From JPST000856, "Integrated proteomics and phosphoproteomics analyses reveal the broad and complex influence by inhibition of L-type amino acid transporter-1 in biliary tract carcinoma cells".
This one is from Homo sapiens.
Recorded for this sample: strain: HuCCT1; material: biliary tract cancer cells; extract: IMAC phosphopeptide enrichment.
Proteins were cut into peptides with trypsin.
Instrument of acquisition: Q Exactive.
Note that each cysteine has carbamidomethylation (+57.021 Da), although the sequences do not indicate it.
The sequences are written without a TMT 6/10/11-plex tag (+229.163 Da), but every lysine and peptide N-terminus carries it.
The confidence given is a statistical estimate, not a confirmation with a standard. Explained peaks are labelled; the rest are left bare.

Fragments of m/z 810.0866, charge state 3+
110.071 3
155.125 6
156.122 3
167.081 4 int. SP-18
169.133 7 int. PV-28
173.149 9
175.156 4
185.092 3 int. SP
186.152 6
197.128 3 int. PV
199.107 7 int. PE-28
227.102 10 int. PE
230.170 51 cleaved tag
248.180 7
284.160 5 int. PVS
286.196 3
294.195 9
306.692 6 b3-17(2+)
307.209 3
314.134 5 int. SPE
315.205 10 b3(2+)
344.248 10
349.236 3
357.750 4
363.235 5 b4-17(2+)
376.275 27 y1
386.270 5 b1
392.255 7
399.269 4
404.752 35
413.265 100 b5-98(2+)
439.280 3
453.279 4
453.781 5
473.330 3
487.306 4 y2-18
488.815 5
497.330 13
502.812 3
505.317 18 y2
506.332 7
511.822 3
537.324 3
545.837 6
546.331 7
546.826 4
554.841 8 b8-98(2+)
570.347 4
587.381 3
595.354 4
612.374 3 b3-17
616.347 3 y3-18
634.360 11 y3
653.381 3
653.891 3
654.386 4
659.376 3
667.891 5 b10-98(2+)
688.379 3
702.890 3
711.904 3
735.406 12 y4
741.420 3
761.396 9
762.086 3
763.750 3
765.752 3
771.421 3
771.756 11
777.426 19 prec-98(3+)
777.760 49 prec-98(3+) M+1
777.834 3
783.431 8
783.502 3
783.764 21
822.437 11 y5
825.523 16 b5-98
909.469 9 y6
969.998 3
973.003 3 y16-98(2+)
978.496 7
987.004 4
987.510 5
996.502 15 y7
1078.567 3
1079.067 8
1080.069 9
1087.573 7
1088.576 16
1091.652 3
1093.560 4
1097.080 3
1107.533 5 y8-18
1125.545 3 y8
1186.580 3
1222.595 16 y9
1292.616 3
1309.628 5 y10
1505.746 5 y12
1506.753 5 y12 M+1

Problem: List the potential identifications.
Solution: RSRLT(+79.97)PVSPESSSTEEK
Chance of being right: 99%

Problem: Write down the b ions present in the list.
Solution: b1 and b3.

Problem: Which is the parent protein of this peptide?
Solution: Sequestosome-1 (SQSTM1, Q13501), residues 265 to 281.

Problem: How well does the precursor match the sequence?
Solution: Taking 810.0877 as the calculated m/z, the error equals -1.3 ppm.